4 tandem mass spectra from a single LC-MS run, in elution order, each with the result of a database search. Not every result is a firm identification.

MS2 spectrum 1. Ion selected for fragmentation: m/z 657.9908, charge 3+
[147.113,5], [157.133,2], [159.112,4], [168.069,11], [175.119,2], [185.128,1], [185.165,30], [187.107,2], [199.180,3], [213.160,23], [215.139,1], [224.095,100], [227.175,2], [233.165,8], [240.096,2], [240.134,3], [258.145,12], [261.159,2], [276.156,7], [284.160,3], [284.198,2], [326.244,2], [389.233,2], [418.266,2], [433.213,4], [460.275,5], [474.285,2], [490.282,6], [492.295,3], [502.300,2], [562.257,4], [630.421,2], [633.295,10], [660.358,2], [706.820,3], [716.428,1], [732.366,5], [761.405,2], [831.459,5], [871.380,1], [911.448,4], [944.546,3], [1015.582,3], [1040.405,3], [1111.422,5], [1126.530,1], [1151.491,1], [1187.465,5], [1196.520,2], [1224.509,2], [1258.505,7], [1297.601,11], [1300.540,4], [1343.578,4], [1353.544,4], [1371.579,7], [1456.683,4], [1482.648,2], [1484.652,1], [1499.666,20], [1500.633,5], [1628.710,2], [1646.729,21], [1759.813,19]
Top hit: no confident match

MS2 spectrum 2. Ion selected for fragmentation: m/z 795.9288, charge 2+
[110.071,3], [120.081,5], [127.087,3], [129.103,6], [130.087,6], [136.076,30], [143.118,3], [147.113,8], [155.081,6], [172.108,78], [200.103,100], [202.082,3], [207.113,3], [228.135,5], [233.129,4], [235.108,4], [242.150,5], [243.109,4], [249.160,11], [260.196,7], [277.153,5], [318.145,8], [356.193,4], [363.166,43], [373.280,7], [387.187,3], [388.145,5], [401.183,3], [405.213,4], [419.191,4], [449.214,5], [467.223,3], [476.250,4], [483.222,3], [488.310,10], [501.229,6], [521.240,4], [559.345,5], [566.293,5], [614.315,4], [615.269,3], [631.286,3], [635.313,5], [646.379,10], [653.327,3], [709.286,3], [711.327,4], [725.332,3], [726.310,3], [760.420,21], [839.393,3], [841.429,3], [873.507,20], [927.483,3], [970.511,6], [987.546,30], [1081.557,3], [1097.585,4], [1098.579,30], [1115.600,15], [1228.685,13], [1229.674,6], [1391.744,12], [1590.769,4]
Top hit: [Carbamidomethyl]-AAYLQNLNSADLLK
Assignment confidence: favoured
Annotated peaks:
m/z 200.103: b2
m/z 172.108: a2
m/z 363.166: b3
m/z 136.076: Imm-Y
m/z 987.546: y9
m/z 1098.579: y10-NH3
m/z 760.420: y7
m/z 873.507: y8
m/z 1115.600: y10
m/z 1228.685: y11
m/z 1391.744: y12
m/z 249.160: int YL-CO
m/z 646.379: y6
m/z 488.310: y4
m/z 147.113: y1
m/z 373.280: y3
m/z 260.196: y2
m/z 970.511: y9-NH3
m/z 129.103: y1-H2O
m/z 130.087: y1-NH3
m/z 277.153: int YL
m/z 242.150: int LQ
m/z 559.345: y5
m/z 388.145: int NSAD
m/z 228.135: int NL
m/z 356.193: int LQN
m/z 1097.585: y10-H2O
m/z 476.250: b4
m/z 235.108: int AY
m/z 405.213: int YLQ
m/z 243.109: int QN
m/z 387.187: int SADL
m/z 207.113: int AY-CO
m/z 202.082: int NS

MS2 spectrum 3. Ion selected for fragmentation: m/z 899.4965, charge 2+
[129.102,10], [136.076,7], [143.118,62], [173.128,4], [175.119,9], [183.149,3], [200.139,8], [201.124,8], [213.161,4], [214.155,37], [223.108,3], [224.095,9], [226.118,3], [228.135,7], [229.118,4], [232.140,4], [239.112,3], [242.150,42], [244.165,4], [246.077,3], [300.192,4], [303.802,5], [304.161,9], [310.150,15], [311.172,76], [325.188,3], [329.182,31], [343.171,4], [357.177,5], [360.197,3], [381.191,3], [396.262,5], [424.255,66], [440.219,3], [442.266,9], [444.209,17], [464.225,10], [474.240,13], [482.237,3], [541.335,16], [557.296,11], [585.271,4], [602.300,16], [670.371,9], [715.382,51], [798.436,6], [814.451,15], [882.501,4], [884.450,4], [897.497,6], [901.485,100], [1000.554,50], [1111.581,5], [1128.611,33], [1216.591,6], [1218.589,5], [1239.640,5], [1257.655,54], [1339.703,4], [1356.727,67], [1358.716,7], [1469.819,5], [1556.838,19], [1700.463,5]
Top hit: [Carbamidomethyl]-LASIVEQVSVLQNQGR
Assignment confidence: favoured
Annotated peaks:
m/z 901.485: y8
m/z 311.172: b3-H2O
m/z 1356.727: y12
m/z 424.255: b4-H2O
m/z 143.118: a1
m/z 1257.655: y11
m/z 715.382: y6
m/z 1000.554: y9
m/z 242.150: b2
m/z 214.155: a2
m/z 1128.611: y10
m/z 329.182: b3
m/z 1556.838: y14
m/z 444.209: int EQVS
m/z 602.300: y5
m/z 541.335: b5
m/z 814.451: y7
m/z 474.240: y4
m/z 670.371: b6
m/z 442.266: b4
m/z 175.119: y1
m/z 200.139: int QV-CO
m/z 201.124: int SI
m/z 228.135: int QV
m/z 798.436: b7
m/z 897.497: b8
m/z 1111.581: y10-NH3
m/z 357.177: int VEQ
m/z 1239.640: y11-H2O
m/z 1469.819: y13
m/z 232.140: y2
m/z 213.161: int IV
m/z 884.450: y8-NH3
m/z 1339.703: y12-NH3
m/z 343.171: y3-NH3
m/z 300.192: int SIV
m/z 585.271: y5-NH3
m/z 229.118: int VE
m/z 173.128: int SI-CO
m/z 360.197: y3

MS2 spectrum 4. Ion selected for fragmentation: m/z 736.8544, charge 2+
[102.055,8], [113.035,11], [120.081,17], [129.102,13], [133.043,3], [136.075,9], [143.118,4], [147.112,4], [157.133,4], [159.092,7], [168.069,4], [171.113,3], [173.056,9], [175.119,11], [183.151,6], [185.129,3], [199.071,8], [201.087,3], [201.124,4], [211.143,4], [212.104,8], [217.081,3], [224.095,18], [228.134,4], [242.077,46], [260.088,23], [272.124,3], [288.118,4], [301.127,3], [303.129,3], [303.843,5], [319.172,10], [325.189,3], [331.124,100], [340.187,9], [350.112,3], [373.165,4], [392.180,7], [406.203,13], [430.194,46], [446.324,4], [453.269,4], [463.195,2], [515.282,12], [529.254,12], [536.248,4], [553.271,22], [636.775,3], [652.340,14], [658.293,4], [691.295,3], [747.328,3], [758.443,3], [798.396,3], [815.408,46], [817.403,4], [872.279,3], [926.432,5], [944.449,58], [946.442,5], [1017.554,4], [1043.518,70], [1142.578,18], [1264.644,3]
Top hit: [Carbamyl]-SEAVVEYVFSGSR
Assignment confidence: probable
Mods: carbamylation on the N-terminus | Species: Mus musculus
Annotated peaks:
m/z 331.124: b3
m/z 1043.518: y9
m/z 944.449: y8
m/z 815.408: y7
m/z 242.077: b2-H2O
m/z 430.194: b4
m/z 260.088: b2
m/z 553.271: y5
m/z 1142.578: y10
m/z 120.081: Imm-F
m/z 652.340: y6
m/z 406.203: y4
m/z 529.254: b5
m/z 175.119: y1
m/z 319.172: y3
m/z 136.075: Imm-Y
m/z 102.055: Imm-E
m/z 392.180: int VEY
m/z 926.432: y8-H2O
m/z 143.118: int AV-CO
m/z 658.293: b6
m/z 536.248: y5-NH3
m/z 201.087: int EA
m/z 303.129: a3
m/z 171.113: int AV

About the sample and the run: organism=Mus musculus. The study asks whether intra-articular senolytic treatment (UBX0101, a p53/MDM2 interaction inhibitor) changes oxidative post-translational modifications (advanced glycation and lipoxidation end products) and protein abundance in knee joint cartilage of young and aged mice with surgically induced osteoarthritis. Young (10 week) and aged (19 month) male mice received anterior cruciate ligament transection and then vehicle or UBX0101 injections, and cartilage proteins were analysed by label-free proteomics. Cartilage digested with hyaluronidase and collagenase, sequential 1 M NaCl then guanidine HCl extraction, SDS-PAGE and trypsin digestion; label-free LC-MS/MS on Q Exactive HF with open search for oxidative PTMs. Sample conditions: strain: C57BL/6; material: knee joint cartilage; health: osteoarthritis (anterior cruciate ligament transection). Protease used: trypsin. Acquisition was done on Q Exactive HF.